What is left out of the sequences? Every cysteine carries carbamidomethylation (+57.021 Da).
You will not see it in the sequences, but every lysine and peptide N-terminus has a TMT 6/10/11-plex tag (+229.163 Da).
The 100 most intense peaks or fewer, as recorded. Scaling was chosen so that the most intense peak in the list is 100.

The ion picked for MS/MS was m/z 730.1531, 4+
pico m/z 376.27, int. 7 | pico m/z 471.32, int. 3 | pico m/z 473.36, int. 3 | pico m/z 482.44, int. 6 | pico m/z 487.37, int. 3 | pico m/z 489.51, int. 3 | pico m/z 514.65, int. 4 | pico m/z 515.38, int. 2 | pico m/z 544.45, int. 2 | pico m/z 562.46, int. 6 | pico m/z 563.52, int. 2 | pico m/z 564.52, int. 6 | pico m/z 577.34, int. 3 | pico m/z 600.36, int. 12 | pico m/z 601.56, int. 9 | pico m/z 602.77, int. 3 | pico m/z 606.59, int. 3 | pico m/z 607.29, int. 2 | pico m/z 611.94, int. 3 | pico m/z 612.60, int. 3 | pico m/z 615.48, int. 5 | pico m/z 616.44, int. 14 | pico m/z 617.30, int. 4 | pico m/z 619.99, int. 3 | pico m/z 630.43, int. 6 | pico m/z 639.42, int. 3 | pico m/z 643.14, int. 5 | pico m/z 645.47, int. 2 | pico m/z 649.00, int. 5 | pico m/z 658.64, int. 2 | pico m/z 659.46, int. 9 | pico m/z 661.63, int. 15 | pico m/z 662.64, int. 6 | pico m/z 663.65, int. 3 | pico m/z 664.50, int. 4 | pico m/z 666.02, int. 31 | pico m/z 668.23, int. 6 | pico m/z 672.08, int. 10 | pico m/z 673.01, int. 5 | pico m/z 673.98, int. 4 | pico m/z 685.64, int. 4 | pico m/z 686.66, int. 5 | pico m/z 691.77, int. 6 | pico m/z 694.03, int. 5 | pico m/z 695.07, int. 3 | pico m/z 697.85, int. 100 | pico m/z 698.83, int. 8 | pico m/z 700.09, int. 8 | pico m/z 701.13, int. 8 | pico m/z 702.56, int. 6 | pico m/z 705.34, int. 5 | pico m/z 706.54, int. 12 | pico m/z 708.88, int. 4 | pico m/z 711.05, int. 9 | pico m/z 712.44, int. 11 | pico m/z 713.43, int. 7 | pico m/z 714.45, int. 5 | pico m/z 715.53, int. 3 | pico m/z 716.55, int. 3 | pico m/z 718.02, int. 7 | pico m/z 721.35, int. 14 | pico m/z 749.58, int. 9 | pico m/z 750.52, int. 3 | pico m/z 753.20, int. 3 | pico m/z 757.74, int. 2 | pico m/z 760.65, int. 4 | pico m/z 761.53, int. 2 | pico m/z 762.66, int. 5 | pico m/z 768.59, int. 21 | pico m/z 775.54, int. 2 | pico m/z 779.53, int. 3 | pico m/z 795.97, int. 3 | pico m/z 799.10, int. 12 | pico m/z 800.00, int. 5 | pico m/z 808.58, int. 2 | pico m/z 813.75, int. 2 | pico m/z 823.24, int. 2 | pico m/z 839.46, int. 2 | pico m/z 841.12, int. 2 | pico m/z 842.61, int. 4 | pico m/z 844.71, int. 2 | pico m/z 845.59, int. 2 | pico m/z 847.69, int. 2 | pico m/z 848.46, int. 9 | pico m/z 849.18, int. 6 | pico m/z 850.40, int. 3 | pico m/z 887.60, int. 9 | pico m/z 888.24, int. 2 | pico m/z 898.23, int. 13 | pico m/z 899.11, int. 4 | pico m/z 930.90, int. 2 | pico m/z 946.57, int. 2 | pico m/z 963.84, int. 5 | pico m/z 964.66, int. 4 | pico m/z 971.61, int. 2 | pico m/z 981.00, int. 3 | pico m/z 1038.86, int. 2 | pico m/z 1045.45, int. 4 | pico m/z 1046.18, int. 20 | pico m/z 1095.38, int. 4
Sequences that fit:
* GLLCGLGAGVAEAVVVVCPM(+15.99)ETIK (90%)
Modifications: oxidation on M20
Calculated monoisotopic mass: 2916.5892 Da
Precursor mass error: -2.0 ppm
Intensity explained: 16%
Cleavages seen: 6 of 23
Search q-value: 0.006
From protein: Tricarboxylate transport protein, mitochondrial (SLC25A1, P53007)
Protein positions: 124-147
Species: Homo sapiens
Precursor neutral mass: 2916.583 Da
Interpreted peaks: y1 376.27, y9^2+ 661.63, b13^2+ 700.09, y10^2+ 711.05, b5-18 712.44, b5-18 M+1 713.43, b14^2+ 749.58, b15^2+ 799.10, b16^2+ or y5-18 848.46, b17^2+ 898.23, b8 971.61

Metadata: The analysed material came from Homo sapiens. Enzymatic digestion was performed using trypsin. Precursors were fragmented using CID; instrument: Orbitrap Fusion Lumos. MS2 resolution: low (0.5 m/z tolerance).